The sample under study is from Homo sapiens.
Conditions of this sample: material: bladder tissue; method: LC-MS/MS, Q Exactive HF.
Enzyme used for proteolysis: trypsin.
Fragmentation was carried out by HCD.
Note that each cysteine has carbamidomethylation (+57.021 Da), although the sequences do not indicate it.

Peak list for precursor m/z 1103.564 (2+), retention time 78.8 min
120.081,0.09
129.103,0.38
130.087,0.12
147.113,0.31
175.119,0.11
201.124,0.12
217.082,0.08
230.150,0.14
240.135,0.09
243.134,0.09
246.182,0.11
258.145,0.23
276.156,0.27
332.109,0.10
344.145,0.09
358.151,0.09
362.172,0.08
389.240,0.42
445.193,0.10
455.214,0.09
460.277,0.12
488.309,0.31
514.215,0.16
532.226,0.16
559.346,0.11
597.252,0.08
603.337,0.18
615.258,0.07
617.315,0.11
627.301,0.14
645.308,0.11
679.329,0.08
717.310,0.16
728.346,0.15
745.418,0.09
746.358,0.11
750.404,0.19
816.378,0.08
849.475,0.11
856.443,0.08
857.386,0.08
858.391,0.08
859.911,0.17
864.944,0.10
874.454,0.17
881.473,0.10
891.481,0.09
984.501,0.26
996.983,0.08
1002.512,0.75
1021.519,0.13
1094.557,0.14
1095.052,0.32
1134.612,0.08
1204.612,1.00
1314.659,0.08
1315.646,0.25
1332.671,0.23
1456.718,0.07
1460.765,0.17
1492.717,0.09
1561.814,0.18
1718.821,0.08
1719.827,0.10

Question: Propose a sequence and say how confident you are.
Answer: LSEDSLTKQPEEVFDVLEK
Match confidence: 0.99
Runners-up: -

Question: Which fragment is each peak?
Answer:
147.113 y1 +K
276.156 y2 +E
389.240 y3 +L
488.309 y4 +V
603.337 y5 +D
750.404 y6 +F
849.475 y7 +V
1204.612 y10 +PEE
1332.671 y11 +Q
1460.765 y12 +K
1561.814 y13 +T
881.473 y15(2+) +SL
201.124 b2 +LS
445.193 b4 +ED
532.226 b5 +S
645.308 b6 +L
746.358 b7 +T
874.454 b8 +K
1002.512 b9 +Q
679.329 b12(2+) +PEE
1456.718 b13 +V
1718.821 b15 +FD
859.911 b15(2+)
129.103 y1-H2O
130.087 y1-NH3
258.145 y2-H2O
1314.659 y11-H2O
1315.646 y11-NH3
514.215 b5-H2O
627.301 b6-H2O
728.346 b7-H2O
856.443 b8-H2O
984.501 b9-H2O
617.315 a6
1094.557 p-H2O(2+)
1095.052 p-NH3(2+)
217.082 internal SE
230.150 internal TK
243.134 internal LE
332.109 internal SED
362.172 internal VFD
455.214 internal PEEV
717.310 internal PEEVFD
120.081 imm F
1719.827 b15 iso1

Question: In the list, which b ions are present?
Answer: b2, b4, b5, b6, b7, b8, b9, b12, b13 and b15.

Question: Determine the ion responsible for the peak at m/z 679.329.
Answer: m/z 679.329 is due to b12(2+), that is, the first 12 residues (LSEDSLTKQPEE), charge 2+.

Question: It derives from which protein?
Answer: Serine/threonine-protein kinase 3 (STK3, Q13188), residues 14 to 32.